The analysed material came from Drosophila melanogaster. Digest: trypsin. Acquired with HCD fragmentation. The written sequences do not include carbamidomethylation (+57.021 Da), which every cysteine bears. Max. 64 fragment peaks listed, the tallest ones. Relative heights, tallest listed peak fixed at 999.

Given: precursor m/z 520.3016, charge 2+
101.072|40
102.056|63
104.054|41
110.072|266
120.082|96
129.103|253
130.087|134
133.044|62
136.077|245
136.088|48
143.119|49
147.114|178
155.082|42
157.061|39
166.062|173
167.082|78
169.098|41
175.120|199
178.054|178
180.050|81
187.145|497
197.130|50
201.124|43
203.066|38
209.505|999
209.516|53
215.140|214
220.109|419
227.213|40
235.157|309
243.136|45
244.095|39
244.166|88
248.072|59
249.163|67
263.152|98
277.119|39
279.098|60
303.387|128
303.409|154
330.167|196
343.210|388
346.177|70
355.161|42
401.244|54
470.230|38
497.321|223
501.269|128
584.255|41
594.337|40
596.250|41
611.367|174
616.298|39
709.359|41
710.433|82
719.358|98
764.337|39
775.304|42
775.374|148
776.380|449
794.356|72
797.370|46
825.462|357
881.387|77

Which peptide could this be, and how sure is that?
TLDVNPPKR
Confidence: confident, 99%
Other contenders: none found

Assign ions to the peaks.
175.12,y1+
187.15,a2+
197.13,b2-H2O+
215.14,b2+
249.16,y4++
330.17,b3+
497.32,y4+
594.34,y5-NH3+
611.37,y5+
710.43,y6+
825.46,y7+

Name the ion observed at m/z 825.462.
It is y7+ at m/z 825.462: the last 7 residues (DVNPPKR), charge 1+.